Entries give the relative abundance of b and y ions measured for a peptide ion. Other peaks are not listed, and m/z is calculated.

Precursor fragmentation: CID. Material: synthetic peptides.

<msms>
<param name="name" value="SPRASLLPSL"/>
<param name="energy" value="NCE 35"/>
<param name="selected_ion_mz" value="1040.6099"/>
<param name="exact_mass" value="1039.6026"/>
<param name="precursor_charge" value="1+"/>
<mzs>316.187 341.193 412.230 429.271 499.262 542.355 612.346 725.430 822.483 856.525 909.515 953.578</mzs>
<intensities>20 70 30 80 50 30 160 410 20 999 370 140</intensities>
<assignment>"y(3)" "b(3)" "b(4)" "y(4)" "b(5)" "y(5)" "b(6)" "b(7)" "b(8)" "y(8)" "b(9)" "y(9)"</assignment>
</msms>

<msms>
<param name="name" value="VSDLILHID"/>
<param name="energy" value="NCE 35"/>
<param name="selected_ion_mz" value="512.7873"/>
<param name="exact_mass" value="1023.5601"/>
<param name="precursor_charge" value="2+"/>
<mzs>187.108 247.129 249.140 302.135 362.224 384.188 389.727 415.219 419.737 446.269 463.253 497.272 528.303 610.356 641.387 723.440 778.446 838.467 891.530 925.499</mzs>
<intensities>150 130 20 270 10 390 90 300 60 280 90 999 360 579 290 220 480 699 120 250</intensities>
<assignment>"b(2)" "y(2)" "y(4)^2+" "b(3)" "y(6)^2+" "y(3)" "b(7)^2+" "b(4)" "y(7)^2+" "b(8)^2+" "y(8)^2+" "y(4)" "b(5)" "y(5)" "b(6)" "y(6)" "b(7)" "y(7)" "b(8)" "y(8)"</assignment>
</msms>

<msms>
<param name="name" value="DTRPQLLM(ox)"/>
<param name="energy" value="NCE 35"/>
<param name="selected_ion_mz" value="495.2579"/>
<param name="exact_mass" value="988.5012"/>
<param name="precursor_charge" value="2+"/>
<mzs>166.053 217.082 279.137 356.193 373.183 387.221 392.221 412.735 437.744 598.294 617.333 711.378 773.434 824.462</mzs>
<intensities>350 20 290 20 390 60 140 140 60 120 410 390 60 999</intensities>
<assignment>"y(1)" "b(2)" "y(2)" "b(6)^2+" "b(3)" "y(6)^2+" "y(3)" "b(7)^2+" "y(7)^2+" "b(5)" "y(5)" "b(6)" "y(6)" "b(7)"</assignment>
</msms>

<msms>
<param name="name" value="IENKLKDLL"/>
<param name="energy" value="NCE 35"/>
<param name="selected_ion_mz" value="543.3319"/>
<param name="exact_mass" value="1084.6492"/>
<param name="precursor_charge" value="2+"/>
<mzs>243.134 244.658 245.186 357.177 360.213 363.729 365.247 421.243 422.269 477.785 485.272 486.790 488.308 598.356 601.392 726.451 729.487 841.478 843.530 954.562 972.572</mzs>
<intensities>380 40 130 130 20 20 10 100 649 999 200 310 180 180 290 130 110 310 460 120 90</intensities>
<assignment>"b(2)" "y(4)^2+" "y(2)" "b(3)" "y(3)" "b(6)^2+" "y(6)^2+" "b(7)^2+" "y(7)^2+" "b(8)^2+" "b(4)" "y(8)^2+" "y(4)" "b(5)" "y(5)" "b(6)" "y(6)" "b(7)" "y(7)" "b(8)" "y(8)"</assignment>
</msms>

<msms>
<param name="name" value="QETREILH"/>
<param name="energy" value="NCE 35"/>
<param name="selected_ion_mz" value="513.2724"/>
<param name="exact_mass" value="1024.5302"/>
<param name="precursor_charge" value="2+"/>
<mzs>156.077 256.147 258.108 269.161 322.654 379.196 382.245 384.722 435.738 449.243 644.300 667.389 757.384 768.436 870.468</mzs>
<intensities>500 20 20 170 20 70 120 150 130 40 90 20 320 190 999</intensities>
<assignment>"y(1)" "y(4)^2+" "b(2)" "y(2)" "b(5)^2+" "b(6)^2+" "y(3)" "y(6)^2+" "b(7)^2+" "y(7)^2+" "b(5)" "y(5)" "b(6)" "y(6)" "b(7)"</assignment>
</msms>

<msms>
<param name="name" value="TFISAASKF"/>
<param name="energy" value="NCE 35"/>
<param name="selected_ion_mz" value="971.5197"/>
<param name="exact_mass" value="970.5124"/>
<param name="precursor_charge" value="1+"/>
<mzs>294.181 362.207 381.213 449.239 452.250 520.277 523.287 591.314 610.320 678.346 723.404 806.441 870.472</mzs>
<intensities>97 113 435 97 516 370 370 806 870 999 532 822 48</intensities>
<assignment>"y(2)" "b(3)" "y(3)" "b(4)" "y(4)" "b(5)" "y(5)" "b(6)" "y(6)" "b(7)" "y(7)" "b(8)" "y(8)"</assignment>
</msms>

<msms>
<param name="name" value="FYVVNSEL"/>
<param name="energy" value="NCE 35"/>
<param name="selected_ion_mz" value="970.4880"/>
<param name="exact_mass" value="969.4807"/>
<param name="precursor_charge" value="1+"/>
<mzs>311.139 348.177 410.207 462.219 509.276 561.288 623.319 660.356 710.351 839.393</mzs>
<intensities>120 20 250 150 340 330 280 170 320 999</intensities>
<assignment>"b(2)" "y(3)" "b(3)" "y(4)" "b(4)" "y(5)" "b(5)" "y(6)" "b(6)" "b(7)"</assignment>
</msms>

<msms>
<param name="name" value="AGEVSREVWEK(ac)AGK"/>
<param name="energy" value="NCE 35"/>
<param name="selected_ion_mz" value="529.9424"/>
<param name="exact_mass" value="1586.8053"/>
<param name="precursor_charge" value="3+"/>
<mzs>204.134 258.108 275.171 287.663 300.659 357.177 365.180 380.703 414.714 430.237 444.209 445.277 494.759 507.754 572.275 572.809 574.320 600.310 616.325 657.328 665.859 692.846 721.357 729.353 730.381 758.891 760.399 828.421 859.467 988.510 1014.500</mzs>
<intensities>50 130 70 30 20 130 100 360 509 50 40 200 30 260 110 140 380 30 999 140 789 140 160 220 659 460 949 290 30 20 30</intensities>
<assignment>"y(2)" "b(3)" "y(3)" "y(5)^2+" "b(6)^2+" "b(4)" "b(7)^2+" "y(6)^2+" "b(8)^2+" "y(7)^2+" "b(5)" "y(4)" "y(8)^2+" "b(9)^2+" "b(10)^2+" "y(9)^2+" "y(5)" "b(6)" "y(10)^2+" "b(11)^2+" "y(11)^2+" "b(12)^2+" "b(13)^2+" "b(7)" "y(12)^2+" "y(13)^2+" "y(6)" "b(8)" "y(7)" "y(8)" "b(9)"</assignment>
</msms>

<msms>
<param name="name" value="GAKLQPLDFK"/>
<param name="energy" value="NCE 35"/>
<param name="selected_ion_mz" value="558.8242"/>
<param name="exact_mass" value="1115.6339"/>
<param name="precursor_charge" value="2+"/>
<mzs>257.161 294.181 310.176 370.245 409.208 412.237 485.771 494.795 498.303 522.292 530.313 619.345 708.440 747.404 823.467 860.488 970.536 988.583</mzs>
<intensities>50 869 10 330 80 50 40 340 320 20 50 699 60 220 999 450 70 40</intensities>
<assignment>"b(3)" "y(2)" "y(5)^2+" "b(4)" "y(3)" "b(8)^2+" "b(9)^2+" "y(8)^2+" "b(5)" "y(4)" "y(9)^2+" "y(5)" "b(7)" "y(6)" "b(8)" "y(7)" "b(9)" "y(8)"</assignment>
</msms>

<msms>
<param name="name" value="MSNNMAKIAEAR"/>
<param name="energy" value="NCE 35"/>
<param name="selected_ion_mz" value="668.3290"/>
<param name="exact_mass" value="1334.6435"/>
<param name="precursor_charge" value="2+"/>
<mzs>246.156 333.123 344.211 375.199 445.250 446.236 447.166 502.271 545.755 559.320 578.206 581.273 602.809 649.243 687.415 758.452 777.338 889.492 890.422 961.459 1003.535 1090.502 1117.578 1161.539 1204.610</mzs>
<intensities>603 21 10 114 21 468 187 198 31 999 156 31 395 94 385 697 52 208 343 62 104 468 42 42 31</intensities>
<assignment>"y(2)" "b(3)" "y(6)^2+" "y(3)" "y(8)^2+" "y(4)" "b(4)" "y(9)^2+" "b(10)^2+" "y(5)" "b(5)" "b(11)^2+" "y(11)^2+" "b(6)" "y(6)" "y(7)" "b(7)" "y(8)" "b(8)" "b(9)" "y(9)" "b(10)" "y(10)" "b(11)" "y(11)"</assignment>
</msms>

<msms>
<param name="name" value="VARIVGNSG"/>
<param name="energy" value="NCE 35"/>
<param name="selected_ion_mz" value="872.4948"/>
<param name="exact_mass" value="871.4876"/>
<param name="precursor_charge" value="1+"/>
<mzs>327.214 433.204 440.298 539.366 596.388 702.389 710.431 773.426 797.463</mzs>
<intensities>859 221 197 221 302 813 999 209 488</intensities>
<assignment>"b(3)" "y(5)" "b(4)" "b(5)" "b(6)" "y(7)" "b(7)" "y(8)" "b(8)"</assignment>
</msms>